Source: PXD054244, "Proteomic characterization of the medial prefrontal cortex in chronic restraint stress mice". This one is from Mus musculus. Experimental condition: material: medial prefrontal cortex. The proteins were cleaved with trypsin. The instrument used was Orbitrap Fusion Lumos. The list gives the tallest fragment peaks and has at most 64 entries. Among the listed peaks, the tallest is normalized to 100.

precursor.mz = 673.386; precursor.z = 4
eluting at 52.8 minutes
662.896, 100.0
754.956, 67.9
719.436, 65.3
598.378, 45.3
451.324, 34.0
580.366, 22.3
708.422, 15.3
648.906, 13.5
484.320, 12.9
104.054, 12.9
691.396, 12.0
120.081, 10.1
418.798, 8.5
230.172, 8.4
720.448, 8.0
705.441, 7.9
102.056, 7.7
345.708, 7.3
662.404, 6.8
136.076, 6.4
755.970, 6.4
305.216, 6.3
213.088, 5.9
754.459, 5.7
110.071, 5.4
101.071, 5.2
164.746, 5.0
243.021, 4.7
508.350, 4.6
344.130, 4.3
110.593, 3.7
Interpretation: (+304.21)-K(+304.21)VMLDELAMETLQEK(+304.21)
Probability correct: 0.90
Modifications: a TMTpro tag on the N-terminus, a TMTpro tag on K1 and a TMTpro tag on K15 | Calculated mass: 2689.5216 Da | Matched intensity: 80% | Cleavages seen: 9 of 14 | Protein: GRIP1-associated protein 1 (Gripap1, Q8VD04)
Fragment annotation:
662.896, 100.0 b6²⁺
754.956, 67.9 b8²⁺
719.436, 65.3 b7²⁺
598.378, 45.3 b5²⁺
451.324, 34.0 y1
580.366, 22.3 y2
708.422, 15.3 y3
648.906, 13.5 unassigned
484.320, 12.9 b3²⁺
104.054, 12.9 Imm-M
691.396, 12.0 y3-NH3
120.081, 10.1 unassigned
418.798, 8.5 b2²⁺
230.172, 8.4 unassigned
720.448, 8.0 unassigned
705.441, 7.9 unassigned
102.056, 7.7 Imm-E
345.708, 7.3 y3-H2O²⁺
662.404, 6.8 unassigned
136.076, 6.4 unassigned
755.970, 6.4 unassigned
305.216, 6.3 whole tag
213.088, 5.9 unassigned
754.459, 5.7 unassigned
110.071, 5.4 unassigned
101.071, 5.2 Imm-Q
164.746, 5.0 unassigned
243.021, 4.7 unassigned
508.350, 4.6 unassigned
344.130, 4.3 unassigned
110.593, 3.7 unassigned